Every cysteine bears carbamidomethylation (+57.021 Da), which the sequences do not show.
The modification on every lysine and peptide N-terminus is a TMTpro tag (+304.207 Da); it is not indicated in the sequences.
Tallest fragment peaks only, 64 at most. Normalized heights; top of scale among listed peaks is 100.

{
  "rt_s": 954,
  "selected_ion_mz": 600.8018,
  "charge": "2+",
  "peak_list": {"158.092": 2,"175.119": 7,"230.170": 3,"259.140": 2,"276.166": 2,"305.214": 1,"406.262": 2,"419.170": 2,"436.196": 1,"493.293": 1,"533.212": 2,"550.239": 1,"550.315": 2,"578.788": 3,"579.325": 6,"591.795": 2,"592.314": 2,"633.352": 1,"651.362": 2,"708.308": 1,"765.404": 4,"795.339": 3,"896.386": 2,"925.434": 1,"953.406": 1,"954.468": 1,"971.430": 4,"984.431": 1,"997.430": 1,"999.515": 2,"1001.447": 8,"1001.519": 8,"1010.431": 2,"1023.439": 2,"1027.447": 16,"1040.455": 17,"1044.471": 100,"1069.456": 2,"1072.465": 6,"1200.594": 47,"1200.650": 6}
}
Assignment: TSGTNCTR
How sure: probable, 90%
Modifications: only the fixed ones | Elemental formula: C40[13C]7H82N14[15N]2O18S | Calculated monoisotopic mass: 1199.5889 Da | Error: +0.1 ppm | Precursor neutral mass: 1199.589 Da | Order not fixed by the main ion series: none
Assigned peaks:
mz,ion
158.092,y1-NH3
175.119,y1
259.140,y2-NH3
276.166,y2
305.214,intact tag
406.262,b1
419.170,y3-NH3
436.196,y3
493.293,b2
533.212,y4-NH3
550.239,y4
550.315,b3
591.795,precursor-H2O 2+
633.352,b4-H2O
651.362,b4
708.308,y6
765.404,b5
795.339,y7
925.434,b6
1200.594,precursor

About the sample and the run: The origin of the sample is Mus musculus. Experimental condition: material: chondrocytes; extract: total protein (unenriched); fraction: 05. Enzymatic digestion was performed using trypsin. Note that the instrument was Orbitrap Fusion Lumos.